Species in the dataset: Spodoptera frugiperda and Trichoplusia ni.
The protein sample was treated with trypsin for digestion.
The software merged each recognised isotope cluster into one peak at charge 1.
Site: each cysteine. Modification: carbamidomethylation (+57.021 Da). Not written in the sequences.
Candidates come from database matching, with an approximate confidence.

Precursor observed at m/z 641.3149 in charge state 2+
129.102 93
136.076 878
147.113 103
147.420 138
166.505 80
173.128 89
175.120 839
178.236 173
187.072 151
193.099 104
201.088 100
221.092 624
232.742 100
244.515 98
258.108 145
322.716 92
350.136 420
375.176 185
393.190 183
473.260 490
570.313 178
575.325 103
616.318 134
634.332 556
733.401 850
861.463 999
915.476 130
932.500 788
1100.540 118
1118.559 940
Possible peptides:
- YGEAQVQIW[+31.9898]R (0.90)
PTMs: dioxidation on W9
Formula: C57H84N16O18
Explained intensity: 79%
Fragment matches:
129.102 93 unassigned
136.076 878 Imm-Y
147.113 103 unassigned
147.420 138 unassigned
166.505 80 unassigned
173.128 89 unassigned
175.120 839 y_1
178.236 173 unassigned
187.072 151 internal GE
193.099 104 a_2
201.088 100 internal EA
221.092 624 b_2
232.742 100 unassigned
244.515 98 unassigned
258.108 145 internal GEA
322.716 92 unassigned
350.136 420 b_3
375.176 185 unassigned
393.190 183 y_2
473.260 490 unassigned
570.313 178 unassigned
575.325 103 unassigned
616.318 134 y_4-H2O
634.332 556 y_4
733.401 850 y_5
861.463 999 y_6
915.476 130 y_7-NH3
932.500 788 y_7
1100.540 118 unassigned
1118.559 940 y_9